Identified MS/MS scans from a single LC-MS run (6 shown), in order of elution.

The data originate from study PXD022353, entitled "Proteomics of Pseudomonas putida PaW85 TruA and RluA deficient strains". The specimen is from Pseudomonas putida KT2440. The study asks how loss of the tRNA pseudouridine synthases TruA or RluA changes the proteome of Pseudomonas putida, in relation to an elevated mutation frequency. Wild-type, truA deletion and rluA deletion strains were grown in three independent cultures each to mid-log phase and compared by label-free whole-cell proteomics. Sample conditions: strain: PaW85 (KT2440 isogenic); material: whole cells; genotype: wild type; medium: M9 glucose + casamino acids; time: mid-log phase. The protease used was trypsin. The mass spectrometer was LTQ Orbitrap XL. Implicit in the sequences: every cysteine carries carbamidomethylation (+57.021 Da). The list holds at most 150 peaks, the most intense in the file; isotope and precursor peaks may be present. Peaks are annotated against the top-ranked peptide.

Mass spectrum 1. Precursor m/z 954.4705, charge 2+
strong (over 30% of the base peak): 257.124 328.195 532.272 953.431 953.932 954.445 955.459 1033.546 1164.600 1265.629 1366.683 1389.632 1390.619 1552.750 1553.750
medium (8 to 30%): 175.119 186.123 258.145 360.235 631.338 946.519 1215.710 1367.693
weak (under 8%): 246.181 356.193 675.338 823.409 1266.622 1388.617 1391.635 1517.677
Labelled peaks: y2 +VK 246.181; y5 +NGD 532.272; y6 +V 631.338; y9 +TTL 946.519; y10 +S 1033.546; y11 +M 1164.600; y12 +T 1265.629; y13 +T 1366.683; y15 +GE 1552.750; b3 +AAN 257.124; b4 +V 356.193; y13-NH3^2 675.338; a4 328.195; y12 iso1 1266.622; y13 iso1 1367.693; y15 iso1 1553.750
Peptide candidates:
1. AANVGETTMSTTLVNGDVK: 0.99
Precursor mass error: -2.2 ppm
Bond coverage: 10 of 18
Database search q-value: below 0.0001
Neutral mass: 1906.926 Da

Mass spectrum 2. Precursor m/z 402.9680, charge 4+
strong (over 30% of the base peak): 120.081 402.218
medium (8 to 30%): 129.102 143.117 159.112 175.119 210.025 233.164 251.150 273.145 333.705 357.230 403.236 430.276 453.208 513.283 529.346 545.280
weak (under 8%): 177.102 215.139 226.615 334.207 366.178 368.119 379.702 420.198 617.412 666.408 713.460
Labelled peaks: y1 +R 175.119; y4 +ALA 430.276; y5 +V 529.346; y6 +H 666.408; y6^2 333.705; b2 +LH 251.150; b3 +D 366.178; b4 +S 453.208; y9-H2O^2 513.283; immonium F 120.081; y6^2 iso1 334.207
Peptide candidates:
1. LHDSLETFHVALAR: 0.99
Precursor mass error: +0.6 ppm
Bond coverage: 7 of 13
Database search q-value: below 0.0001
Neutral mass: 1607.843 Da

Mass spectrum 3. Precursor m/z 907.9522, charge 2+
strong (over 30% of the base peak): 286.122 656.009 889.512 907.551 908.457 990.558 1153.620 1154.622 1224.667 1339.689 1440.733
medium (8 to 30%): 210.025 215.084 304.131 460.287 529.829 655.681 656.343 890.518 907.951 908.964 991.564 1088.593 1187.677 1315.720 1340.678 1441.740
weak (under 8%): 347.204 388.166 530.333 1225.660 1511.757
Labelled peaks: y3 +ATR 347.204; y4 +L 460.287; y9 889.512; y10 +T 990.558; y11 +Y 1153.620; y12 +A 1224.667; y13 +D 1339.689; y14 +T 1440.733; y15 +A 1511.757; b3 +MTA 304.131; b2-H2O 215.084; b3-H2O 286.122; p^2 907.951; y9 iso1 890.518; y10 iso1 991.564; y11 iso1 1154.622; y12 iso1 1225.660; y14 iso1 1441.740
Peptide candidates:
1. MTAATDAYTGTTGILATR: 0.99
Precursor mass error: +1.0 ppm
Bond coverage: 9 of 17
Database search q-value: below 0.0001
Neutral mass: 1813.890 Da

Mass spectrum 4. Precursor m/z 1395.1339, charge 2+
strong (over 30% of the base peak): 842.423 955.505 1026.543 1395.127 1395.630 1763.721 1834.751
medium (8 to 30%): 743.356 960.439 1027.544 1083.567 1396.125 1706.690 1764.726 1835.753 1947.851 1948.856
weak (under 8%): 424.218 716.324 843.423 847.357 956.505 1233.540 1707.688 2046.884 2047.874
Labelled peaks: y3 +NYK 424.218; y5 +YE 716.324; y6 +M 847.357; y7 +I 960.439; y10 +SAD 1233.540; y14 1706.690; y15 +G 1763.721; y16 +A 1834.751; y17 +I 1947.851; y18 +V 2046.884; b7 743.356; b8 +V 842.423; b9 +I 955.505; b10 +A 1026.543; b11 +G 1083.567; p^2 1395.127; b8 iso1 843.423; b9 iso1 956.505; b10 iso1 1027.544; p^2 iso1 1395.630; p^2 iso2 1396.125; y14 iso1 1707.688; y15 iso1 1764.726; y16 iso1 1835.753; y17 iso1 1948.856; y18 iso1 2047.874
Peptide candidates:
1. KGEAEEVVIAGPTCDSADIMYENYK: 0.90
Precursor mass error: -1.4 ppm
Bond coverage: 10 of 24
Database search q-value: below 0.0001
Neutral mass: 2788.253 Da

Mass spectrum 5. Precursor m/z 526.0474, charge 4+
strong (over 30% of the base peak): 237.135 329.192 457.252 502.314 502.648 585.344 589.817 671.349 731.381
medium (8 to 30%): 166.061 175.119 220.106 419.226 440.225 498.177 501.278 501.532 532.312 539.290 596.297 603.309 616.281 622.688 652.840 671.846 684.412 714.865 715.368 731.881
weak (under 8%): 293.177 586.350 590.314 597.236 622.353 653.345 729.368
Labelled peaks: y1 +R 175.119; y3 +PG 329.192; y4 +Q 457.252; y5 +K 585.344; y5^2 293.177; y6 +V 684.412; y13^3 502.314; y16^3 +NMD 622.353; y17^4 +H 501.278; b2 +VH 237.135; b5 +NMD 597.236; b10^2 596.297; b11^2 +L 652.840; y4-NH3 440.225; int(HNMD) 498.177; y17^4 iso1 501.532; y13^3 iso1 502.648; y5 iso1 586.350; b11^2 iso1 653.345
Peptide candidates:
1. VHNMDPLRDLLLVKQPGR: 0.99
Precursor mass error: -1.0 ppm
Bond coverage: 10 of 17
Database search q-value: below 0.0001
Neutral mass: 2100.160 Da

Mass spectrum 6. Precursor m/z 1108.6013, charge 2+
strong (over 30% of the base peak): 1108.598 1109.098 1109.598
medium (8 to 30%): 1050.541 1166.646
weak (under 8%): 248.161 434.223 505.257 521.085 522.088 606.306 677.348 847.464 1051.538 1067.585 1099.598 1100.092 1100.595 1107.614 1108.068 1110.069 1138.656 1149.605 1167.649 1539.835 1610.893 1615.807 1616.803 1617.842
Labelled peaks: y2 +TK 248.161; y4 +GE 434.223; y5 +A 505.257; y6 +T 606.306; y7 +A 677.348; y10 +PYI 1050.541; y11 +V 1149.605; b9 1067.585; b10 +V 1166.646; b13 +PYI 1539.835; b14 +A 1610.893; b15-H2O^2 847.464; a10 1138.656; p-H2O^2 1099.598; p^2 1108.598; y10 iso1 1051.538; p-H2O^2 iso1 1100.092; p-H2O^2 iso2 1100.595; p^2 iso1 1109.098; p^2 iso2 1109.598; b10 iso1 1167.649
Peptide candidates:
1. RAMLMHLTLVPYIATAGETK: 0.90
Precursor mass error: +1.1 ppm
Bond coverage: 7 of 19
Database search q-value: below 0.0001
Neutral mass: 2215.188 Da